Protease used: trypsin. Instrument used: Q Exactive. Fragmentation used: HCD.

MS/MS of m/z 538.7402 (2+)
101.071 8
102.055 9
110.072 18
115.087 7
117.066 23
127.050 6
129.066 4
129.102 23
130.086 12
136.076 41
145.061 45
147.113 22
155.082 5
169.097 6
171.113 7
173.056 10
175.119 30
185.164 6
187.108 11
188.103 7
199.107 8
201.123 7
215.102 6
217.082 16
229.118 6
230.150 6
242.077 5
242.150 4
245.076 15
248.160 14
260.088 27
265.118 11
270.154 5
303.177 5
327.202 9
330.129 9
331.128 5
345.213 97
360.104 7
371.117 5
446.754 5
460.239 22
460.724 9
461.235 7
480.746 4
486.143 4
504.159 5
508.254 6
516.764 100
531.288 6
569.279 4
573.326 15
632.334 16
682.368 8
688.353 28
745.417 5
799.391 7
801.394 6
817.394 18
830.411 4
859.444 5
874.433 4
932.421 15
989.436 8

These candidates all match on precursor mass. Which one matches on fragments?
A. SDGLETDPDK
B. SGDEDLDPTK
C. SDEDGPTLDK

B, which is SGDEDLDPTK. Matching the b and y ions to the spectrum gives 4 for A, 12 for B and 4 for C.

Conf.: firm, 99%
Fragment matches: y3 345.213, b2 145.061, y6 688.353, b3 260.088, a2 117.066, y1-H2O 129.102, y4 460.239, y1 147.113, y7 817.394, int. DE-CO 217.082, y5 573.326, y8 932.421, int. DE 245.076, y2 248.160, y1-NH3 130.086, int. GD 173.056, y3-H2O 327.202, immonium E 102.055, int. PT 199.107, y9 989.436, int. DL-CO 201.123, int. PT-CO 171.113, int. DED 360.104, y7-H2O 799.391, b2-H2O 127.050, int. DL 229.118, y2-H2O 230.150, b5 504.159, b4-H2O 371.117, b3-H2O 242.077, b5-H2O 486.143